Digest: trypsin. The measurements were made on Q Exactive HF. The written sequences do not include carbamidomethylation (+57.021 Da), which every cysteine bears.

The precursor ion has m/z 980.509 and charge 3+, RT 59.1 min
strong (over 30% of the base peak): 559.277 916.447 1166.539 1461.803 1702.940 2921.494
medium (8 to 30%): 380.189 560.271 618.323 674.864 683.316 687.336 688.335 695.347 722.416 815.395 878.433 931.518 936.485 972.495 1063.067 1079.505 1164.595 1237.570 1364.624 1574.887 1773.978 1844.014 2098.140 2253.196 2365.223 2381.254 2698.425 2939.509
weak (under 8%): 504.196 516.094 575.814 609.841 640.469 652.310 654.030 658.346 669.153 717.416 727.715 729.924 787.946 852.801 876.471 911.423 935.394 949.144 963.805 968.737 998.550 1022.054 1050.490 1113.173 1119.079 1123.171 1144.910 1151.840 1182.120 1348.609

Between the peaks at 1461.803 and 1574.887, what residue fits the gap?
The spacing of 113.084 matches leucine or isoleucine (L/I), whose residue mass is 113.084.

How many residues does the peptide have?
27 amino acid residues.

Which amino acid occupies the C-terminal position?
It is arginine (R).

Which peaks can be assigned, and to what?
- b3, 380.19
- y5, 559.28
- b12++, 618.32
- b13++, 674.86
- y12++, 683.32
- y6, 687.34
- b6, 695.35
- b15++, 787.95
- y7, 815.40
- y8, 916.45
- b9, 936.49
- b20++, 1063.07
- y9, 1079.51
- b11, 1164.60
- y10, 1166.54
- b22-H2O++, 1182.12
- y11, 1237.57
- y12-NH3, 1348.61
- b14, 1461.80
- b15, 1574.89
- b16, 1702.94
- b17, 1773.98
- b21, 2253.20
- b22, 2381.25
- prec, 2939.51

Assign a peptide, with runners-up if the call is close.
EHLLMALAGIDALLIQASYTQQPAESR
Confidence: confident, 99%

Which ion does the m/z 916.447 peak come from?
You are looking at y8 at m/z 916.447, which corresponds to the last 8 residues (TQQPAESR), charge 1+.

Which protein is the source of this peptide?
Basement membrane-specific heparan sulfate proteoglycan core protein (Hspg2, Q05793), residues 1075 to 1101.